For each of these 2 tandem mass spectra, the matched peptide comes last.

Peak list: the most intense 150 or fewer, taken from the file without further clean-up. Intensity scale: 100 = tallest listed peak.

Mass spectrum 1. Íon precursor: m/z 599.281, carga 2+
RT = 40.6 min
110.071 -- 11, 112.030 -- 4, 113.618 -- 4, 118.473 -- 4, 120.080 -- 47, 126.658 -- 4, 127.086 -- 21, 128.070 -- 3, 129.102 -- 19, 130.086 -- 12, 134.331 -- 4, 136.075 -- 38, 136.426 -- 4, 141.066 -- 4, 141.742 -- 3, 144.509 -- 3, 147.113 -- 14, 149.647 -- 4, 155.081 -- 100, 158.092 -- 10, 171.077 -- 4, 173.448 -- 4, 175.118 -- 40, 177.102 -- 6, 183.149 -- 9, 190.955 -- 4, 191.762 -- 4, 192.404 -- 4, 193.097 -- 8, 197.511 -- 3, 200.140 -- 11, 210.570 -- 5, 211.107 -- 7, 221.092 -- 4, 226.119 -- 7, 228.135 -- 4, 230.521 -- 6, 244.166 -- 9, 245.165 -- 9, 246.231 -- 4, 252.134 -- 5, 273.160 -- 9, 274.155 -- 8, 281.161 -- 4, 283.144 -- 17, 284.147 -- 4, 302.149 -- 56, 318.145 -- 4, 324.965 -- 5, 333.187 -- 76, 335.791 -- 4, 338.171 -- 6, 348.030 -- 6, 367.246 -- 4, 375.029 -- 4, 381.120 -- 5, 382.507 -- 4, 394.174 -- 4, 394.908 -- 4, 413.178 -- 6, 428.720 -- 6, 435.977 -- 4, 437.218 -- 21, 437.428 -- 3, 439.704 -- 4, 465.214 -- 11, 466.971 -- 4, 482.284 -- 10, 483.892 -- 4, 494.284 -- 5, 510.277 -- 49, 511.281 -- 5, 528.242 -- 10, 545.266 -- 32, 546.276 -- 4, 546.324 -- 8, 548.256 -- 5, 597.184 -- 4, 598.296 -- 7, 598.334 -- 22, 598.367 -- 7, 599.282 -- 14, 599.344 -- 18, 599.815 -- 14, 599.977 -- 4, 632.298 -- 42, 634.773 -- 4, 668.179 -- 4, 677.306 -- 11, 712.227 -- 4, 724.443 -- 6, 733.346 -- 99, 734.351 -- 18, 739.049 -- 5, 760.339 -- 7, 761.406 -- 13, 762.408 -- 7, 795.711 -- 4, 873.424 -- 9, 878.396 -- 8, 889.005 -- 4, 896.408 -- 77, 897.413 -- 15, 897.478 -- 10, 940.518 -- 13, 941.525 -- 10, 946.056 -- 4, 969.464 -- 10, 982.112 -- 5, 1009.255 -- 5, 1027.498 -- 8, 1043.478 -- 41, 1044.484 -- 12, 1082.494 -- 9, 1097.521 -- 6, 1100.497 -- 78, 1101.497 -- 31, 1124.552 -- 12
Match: PGFYTSPDGTR
Probability: 99%
Monoisotopic mass: 1196.5462 Da | Intensity explained: 59% | Backbone bonds with an ion: 8 of 10 | Neutral mass: 1196.547 Da
Labelled peaks: 120.08 F immonium, 127.09 a2, 136.08 Y immonium, 155.08 b2, 158.09 y1-17, 175.12 y1, 274.16 a3, 302.15 b3, 333.19 y3, 437.22 a4, 439.70 y8-18(2+), 465.21 b4, 528.24 y5-17, 545.27 y5, 599.28 prec(2+), 632.30 y6, 733.35 y7, 734.35 y7+i, 878.40 y8-18, 896.41 y8, 897.41 y8+i, 1043.48 y9, 1044.48 y9+i, 1082.49 y10-18, 1100.50 y10, 1101.50 y10+i

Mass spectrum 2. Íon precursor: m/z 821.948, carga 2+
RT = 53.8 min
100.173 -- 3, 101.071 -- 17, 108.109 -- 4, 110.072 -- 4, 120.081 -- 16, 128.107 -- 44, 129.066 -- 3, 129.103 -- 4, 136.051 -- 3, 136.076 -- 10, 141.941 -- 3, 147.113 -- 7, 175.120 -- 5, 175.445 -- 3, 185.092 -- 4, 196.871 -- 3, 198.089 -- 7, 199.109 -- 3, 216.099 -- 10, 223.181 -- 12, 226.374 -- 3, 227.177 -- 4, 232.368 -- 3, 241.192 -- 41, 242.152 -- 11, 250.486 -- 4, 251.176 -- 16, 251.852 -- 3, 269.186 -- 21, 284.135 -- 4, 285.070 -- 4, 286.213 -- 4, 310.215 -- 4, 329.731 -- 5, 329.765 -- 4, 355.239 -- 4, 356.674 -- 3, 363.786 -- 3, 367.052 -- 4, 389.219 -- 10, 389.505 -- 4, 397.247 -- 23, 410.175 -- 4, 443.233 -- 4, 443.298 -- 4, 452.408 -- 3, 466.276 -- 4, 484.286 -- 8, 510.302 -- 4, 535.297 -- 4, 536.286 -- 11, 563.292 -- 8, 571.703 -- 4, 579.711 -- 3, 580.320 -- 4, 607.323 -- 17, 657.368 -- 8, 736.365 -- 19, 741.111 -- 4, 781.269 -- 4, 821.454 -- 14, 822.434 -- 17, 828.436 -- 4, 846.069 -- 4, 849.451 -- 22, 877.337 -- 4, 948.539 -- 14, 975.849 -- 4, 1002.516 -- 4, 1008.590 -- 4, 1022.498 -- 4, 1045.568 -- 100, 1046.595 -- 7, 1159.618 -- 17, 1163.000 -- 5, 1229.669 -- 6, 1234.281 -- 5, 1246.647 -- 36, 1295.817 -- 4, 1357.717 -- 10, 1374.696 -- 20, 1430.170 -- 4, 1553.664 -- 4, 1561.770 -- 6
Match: (+42.01)-LLQSNPVLEAFGNAK
Probability: 99%
Monoisotopic mass: 1641.8726 Da | Intensity explained: 61% | Backbone bonds with an ion: 10 of 14 | Neutral mass: 1641.881 Da
Labelled peaks: 101.07 Q immonium, 120.08 F immonium, 128.11 a1, 129.10 y1-18, 147.11 y1, 198.09 int. QS-18, 216.10 int. QS, 241.19 a2, 242.15 int. LQ, 251.18 b2-18, 269.19 b2, 310.22 int. PVL, 389.22 y4, 397.25 b3, 536.29 y5, 607.32 y6, 657.37 int. PVLEAF, 736.37 y7, 849.45 y8, 1045.57 y10, 1159.62 y11, 1246.65 y12, 1374.70 y13

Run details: Sample source (organism): Homo sapiens. The peptide ions were fragmented by HCD.